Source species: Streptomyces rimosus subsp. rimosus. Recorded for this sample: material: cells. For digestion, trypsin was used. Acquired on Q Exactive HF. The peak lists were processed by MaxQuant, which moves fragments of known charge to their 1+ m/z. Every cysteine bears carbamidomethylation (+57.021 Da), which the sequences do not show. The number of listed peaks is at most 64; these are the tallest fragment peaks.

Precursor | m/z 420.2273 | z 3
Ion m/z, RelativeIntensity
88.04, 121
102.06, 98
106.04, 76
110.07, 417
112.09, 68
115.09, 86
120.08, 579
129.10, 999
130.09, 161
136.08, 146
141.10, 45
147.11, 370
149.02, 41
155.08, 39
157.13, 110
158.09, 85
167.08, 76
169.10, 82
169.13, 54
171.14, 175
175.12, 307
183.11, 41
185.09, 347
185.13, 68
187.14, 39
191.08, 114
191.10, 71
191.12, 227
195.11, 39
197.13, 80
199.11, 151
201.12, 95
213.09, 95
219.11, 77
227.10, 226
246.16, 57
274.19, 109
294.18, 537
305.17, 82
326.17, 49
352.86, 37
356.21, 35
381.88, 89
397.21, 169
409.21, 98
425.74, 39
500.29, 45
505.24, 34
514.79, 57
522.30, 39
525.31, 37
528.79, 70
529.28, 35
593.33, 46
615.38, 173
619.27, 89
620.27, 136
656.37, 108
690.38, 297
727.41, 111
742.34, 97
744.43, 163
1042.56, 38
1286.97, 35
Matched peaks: 147.11: y1 +K | 294.18: y2 +F | 409.21: y3 +D | 522.30: y4 +L | 593.33: y5 +A | 690.38: y6 +P | 381.88: y10+++ | 213.09: b2 +DP | 425.74: b8++ | 129.10: y1-H2O | 130.09: y1-NH3 | 514.79: y9-H2O++ | 88.04: a1 | 185.09: a2 | 326.17: internal-PEV | 397.21: internal-PALD | 102.06: immonium E | 120.08: immonium F
Putative peptide: DPEVKPALDFK
Probability: 99%
Other candidates: n/a
PTMs: none
Theoretical neutral mass: 1257.6605 Da
Mass error: -0.3 ppm
Cleavages seen: 8 of 10
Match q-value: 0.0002
From protein: Choline oxidase (codA, A0ABY3YZV9)
Residues: 371-381
Measured neutral mass: 1257.660 Da
Order not fixed by the main ion series: E3-K5